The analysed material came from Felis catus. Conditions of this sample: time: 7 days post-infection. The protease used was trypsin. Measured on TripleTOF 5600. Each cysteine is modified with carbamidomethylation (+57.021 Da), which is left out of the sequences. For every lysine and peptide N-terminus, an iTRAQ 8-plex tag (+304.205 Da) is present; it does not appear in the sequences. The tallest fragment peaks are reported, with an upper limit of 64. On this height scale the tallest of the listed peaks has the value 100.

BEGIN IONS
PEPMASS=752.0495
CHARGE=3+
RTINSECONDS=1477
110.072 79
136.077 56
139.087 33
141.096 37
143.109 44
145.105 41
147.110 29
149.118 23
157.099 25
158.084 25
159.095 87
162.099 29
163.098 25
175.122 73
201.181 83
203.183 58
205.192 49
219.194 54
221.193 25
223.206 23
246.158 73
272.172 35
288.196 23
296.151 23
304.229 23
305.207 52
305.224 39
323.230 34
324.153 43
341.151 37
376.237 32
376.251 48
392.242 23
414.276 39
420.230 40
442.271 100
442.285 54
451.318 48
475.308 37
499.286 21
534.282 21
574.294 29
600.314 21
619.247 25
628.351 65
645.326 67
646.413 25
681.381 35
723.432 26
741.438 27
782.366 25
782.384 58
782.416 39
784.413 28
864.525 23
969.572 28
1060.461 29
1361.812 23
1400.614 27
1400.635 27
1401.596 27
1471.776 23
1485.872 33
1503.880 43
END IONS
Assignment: HWILPQDYDHAQAEAR
Confidence: 0.99
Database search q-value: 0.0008; Protein: EF-hand domain-containing protein (RCN1, A0ABI7XJI8); Residues: 271-286
Matched peaks: 110.072 immonium H, 136.077 immonium Y, 159.095 immonium W, 175.122 y1, 246.158 y2, 414.276 a1, 442.271 b1, 574.294 y5, 628.351 b2, 645.326 y6, 723.432 b3-H2O, 741.438 b3, 782.384 y7, 1060.461 y9, 1400.614 y12